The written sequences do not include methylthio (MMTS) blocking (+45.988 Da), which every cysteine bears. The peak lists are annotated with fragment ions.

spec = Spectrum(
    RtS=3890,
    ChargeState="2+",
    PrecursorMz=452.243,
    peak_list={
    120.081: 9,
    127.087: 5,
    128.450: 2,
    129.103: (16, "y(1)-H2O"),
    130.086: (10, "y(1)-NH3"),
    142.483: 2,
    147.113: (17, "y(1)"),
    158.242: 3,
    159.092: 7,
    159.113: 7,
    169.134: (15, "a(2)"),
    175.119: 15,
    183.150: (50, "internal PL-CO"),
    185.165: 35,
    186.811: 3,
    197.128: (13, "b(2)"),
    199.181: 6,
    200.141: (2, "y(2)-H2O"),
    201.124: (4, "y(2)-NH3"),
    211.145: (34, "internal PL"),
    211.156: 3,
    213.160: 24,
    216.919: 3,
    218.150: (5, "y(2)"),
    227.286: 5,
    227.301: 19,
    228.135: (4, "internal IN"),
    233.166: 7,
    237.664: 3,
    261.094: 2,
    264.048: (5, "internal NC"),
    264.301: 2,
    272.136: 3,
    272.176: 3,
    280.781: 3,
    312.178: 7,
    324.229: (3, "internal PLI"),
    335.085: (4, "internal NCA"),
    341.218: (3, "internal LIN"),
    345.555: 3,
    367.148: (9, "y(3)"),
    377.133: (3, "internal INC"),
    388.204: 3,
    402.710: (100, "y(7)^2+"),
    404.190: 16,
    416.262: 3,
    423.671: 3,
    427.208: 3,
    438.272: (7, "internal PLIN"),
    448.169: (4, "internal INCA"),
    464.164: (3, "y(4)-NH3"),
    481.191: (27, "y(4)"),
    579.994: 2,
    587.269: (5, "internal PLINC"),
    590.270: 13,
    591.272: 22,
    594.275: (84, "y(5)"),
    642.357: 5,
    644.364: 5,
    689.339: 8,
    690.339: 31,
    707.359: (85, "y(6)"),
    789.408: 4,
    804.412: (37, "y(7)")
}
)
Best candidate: VPLINCAK 99%
Monoisotopic mass: 902.4718 Da
Share of listed intensity explained: 65%
Cleavages seen: 7 of 7
Measured neutral mass: 902.471 Da

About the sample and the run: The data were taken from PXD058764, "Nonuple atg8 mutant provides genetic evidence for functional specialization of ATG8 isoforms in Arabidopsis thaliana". In terms of species, the sample is from Arabidopsis thaliana. The sample: strain: Col-0; material: seedlings, 7-day-old; extract: streptavidin pull-down of biotinylated proteins, on-bead trypsin digest. Enzymatic digestion was performed using trypsin. The fragmentation method was HCD, and the measurements were made on Orbitrap Exploris 480.